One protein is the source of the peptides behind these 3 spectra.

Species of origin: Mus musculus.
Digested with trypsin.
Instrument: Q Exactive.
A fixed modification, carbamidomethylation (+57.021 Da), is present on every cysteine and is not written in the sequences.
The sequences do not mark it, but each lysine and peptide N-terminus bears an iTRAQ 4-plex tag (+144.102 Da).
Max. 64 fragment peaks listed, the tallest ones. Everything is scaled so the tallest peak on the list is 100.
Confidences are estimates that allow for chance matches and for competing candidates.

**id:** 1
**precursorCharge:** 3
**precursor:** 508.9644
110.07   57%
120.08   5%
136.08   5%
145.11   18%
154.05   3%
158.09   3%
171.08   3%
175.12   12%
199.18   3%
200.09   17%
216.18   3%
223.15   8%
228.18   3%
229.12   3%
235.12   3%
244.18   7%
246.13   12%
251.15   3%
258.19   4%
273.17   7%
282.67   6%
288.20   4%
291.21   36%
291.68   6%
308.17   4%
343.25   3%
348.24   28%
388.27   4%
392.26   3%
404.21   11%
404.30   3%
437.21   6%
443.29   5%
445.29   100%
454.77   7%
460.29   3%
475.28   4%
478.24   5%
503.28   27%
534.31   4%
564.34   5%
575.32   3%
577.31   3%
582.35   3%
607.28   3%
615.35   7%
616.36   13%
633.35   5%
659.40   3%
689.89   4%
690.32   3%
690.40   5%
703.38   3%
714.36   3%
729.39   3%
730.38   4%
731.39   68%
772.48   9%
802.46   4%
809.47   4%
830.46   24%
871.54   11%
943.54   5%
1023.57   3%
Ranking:
- QMVIDVLHPGK - 99%
Assignments:
  110.07 imm. H
  145.11 intact tag
  223.15 y3 2+
  229.12 int. ID
  235.12 int. HP
  251.15 int. LH
  273.17 b1
  291.21 y1
  291.68 y4 2+
  348.24 y2
  404.21 b2
  445.29 y3
  475.28 a3
  503.28 b3
  564.34 y4-H2O
  582.35 y4
  616.36 b4
  714.36 b5-NH3
  731.39 b5
  802.46 a6
  830.46 b6
  943.54 b7

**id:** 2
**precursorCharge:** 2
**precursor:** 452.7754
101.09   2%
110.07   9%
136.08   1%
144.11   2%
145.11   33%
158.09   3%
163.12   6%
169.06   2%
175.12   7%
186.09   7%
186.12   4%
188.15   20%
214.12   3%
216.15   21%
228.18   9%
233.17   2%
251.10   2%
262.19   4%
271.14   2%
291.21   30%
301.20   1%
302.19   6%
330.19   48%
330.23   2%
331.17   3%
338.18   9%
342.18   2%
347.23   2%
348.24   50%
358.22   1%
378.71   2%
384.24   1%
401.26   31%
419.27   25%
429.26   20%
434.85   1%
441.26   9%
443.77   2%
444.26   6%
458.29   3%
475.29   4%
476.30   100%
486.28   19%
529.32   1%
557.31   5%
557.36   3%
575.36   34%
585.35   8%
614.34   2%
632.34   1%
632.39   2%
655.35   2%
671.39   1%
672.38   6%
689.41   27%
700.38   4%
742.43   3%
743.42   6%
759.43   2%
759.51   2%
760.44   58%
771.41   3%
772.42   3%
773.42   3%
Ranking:
- ANVGAGK - 99%
Assignments:
  145.11 intact tag
  186.09 int. GAG
  186.12 int. NV-CO
  188.15 a1
  214.12 int. NV
  216.15 b1
  271.14 int. NVG
  291.21 y1
  302.19 a2
  330.19 b2
  330.23 y2-H2O
  342.18 int. NVGA
  348.24 y2
  401.26 a3
  419.27 y3
  429.26 b3
  443.77 precursor-H2O 2+
  444.26 precursor-NH3 2+
  458.29 y4-H2O
  476.30 y4
  486.28 b4
  529.32 a5
  557.31 b5
  575.36 y5
  614.34 b6
  672.38 y6-NH3
  689.41 y6

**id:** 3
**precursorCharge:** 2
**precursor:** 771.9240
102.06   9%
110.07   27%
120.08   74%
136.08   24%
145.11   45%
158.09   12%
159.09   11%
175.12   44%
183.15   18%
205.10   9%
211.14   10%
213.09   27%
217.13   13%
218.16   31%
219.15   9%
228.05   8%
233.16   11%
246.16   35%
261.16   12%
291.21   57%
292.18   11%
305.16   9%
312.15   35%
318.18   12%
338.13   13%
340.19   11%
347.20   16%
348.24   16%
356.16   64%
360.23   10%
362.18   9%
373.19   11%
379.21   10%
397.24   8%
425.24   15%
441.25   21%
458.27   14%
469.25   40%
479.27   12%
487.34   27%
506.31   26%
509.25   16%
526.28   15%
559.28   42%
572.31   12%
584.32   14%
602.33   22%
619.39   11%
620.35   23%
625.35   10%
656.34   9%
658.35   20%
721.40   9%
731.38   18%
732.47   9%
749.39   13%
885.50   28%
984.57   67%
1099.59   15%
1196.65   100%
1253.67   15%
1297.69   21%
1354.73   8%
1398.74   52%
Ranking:
- TTPDVIFVFGFR - 99%
Assignments:
  120.08 imm. F
  145.11 intact tag
  158.09 y1-NH3
  175.12 y1
  205.10 int. FG
  213.09 int. PD
  218.16 a1
  233.16 int. IF-CO
  246.16 b1
  261.16 int. IF
  305.16 y2-NH3
  312.15 int. PDV
  347.20 b2
  360.23 int. VIF
  362.18 y3-NH3
  379.21 y3
  425.24 int. PDVI
  509.25 y4-NH3
  526.28 y4
  559.28 b4
  572.31 int. PDVIF
  625.35 y5
  658.35 b5
  885.50 y7
  984.57 y8
  1099.59 y9
  1196.65 y10
  1297.69 y11

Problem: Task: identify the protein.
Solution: Small ribosomal subunit protein eS24 (Rps24, P62849).

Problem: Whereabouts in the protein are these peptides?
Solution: QMVIDVLHPGK (22-32), TTPDVIFVFGFR (50-61), ANVGAGK (123-129).

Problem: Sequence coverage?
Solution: Coverage = 30/133 residues = 23%.